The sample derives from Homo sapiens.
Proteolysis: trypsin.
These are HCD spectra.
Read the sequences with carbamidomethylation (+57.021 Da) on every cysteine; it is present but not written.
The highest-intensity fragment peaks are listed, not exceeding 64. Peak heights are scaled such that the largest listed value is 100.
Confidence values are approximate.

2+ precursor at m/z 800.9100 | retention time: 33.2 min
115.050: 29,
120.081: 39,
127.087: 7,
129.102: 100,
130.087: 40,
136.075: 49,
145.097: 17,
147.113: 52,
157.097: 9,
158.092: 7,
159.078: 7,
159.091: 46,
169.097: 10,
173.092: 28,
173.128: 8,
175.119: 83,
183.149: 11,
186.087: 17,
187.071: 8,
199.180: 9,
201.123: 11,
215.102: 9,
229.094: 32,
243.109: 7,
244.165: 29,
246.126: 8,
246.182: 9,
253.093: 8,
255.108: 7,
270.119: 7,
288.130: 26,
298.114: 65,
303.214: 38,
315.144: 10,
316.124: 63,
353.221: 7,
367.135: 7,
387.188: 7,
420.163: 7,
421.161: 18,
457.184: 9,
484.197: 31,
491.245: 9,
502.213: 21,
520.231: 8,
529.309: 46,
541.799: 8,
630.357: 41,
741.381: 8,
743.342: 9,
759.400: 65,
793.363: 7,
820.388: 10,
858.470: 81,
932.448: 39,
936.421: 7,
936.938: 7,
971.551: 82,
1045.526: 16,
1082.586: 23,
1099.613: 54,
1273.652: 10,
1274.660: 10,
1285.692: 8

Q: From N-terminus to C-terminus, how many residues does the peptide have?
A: A total of 13 residues.

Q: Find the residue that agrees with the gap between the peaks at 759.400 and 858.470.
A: The two peaks differ by 99.070; this matches valine (V), residue mass 99.068.

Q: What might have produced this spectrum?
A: [+43.0058]-ANSWQLVETPEKR [confident]

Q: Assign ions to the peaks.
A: {"y1": 175.119, "y2": 303.214, "y4": 529.309, "y5": 630.357, "y6": 759.400, "y7": 858.470, "y8": 971.551, "y9": 1099.613, "y10": 1285.692, "b1": 115.050, "b2": 229.094, "b3": 316.124, "b6": 743.342, "y1-17": 158.092, "y9-17": 1082.586, "y9-17(2+)": 541.799, "b3-18": 298.114, "b4-18": 484.197, "a3": 288.130, "internal WQ": 315.144, "Imm-W": 159.091}

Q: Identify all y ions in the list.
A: y1, y2, y4, y5, y6, y7, y8, y9 and y10.

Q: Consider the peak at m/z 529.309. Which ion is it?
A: The peak at m/z 529.309 comes from y4, that is, the last 4 residues (PEKR), charge 1+.

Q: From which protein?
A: Disks large-associated protein 4 (DLGAP4, Q9Y2H0), residues 907 to 919.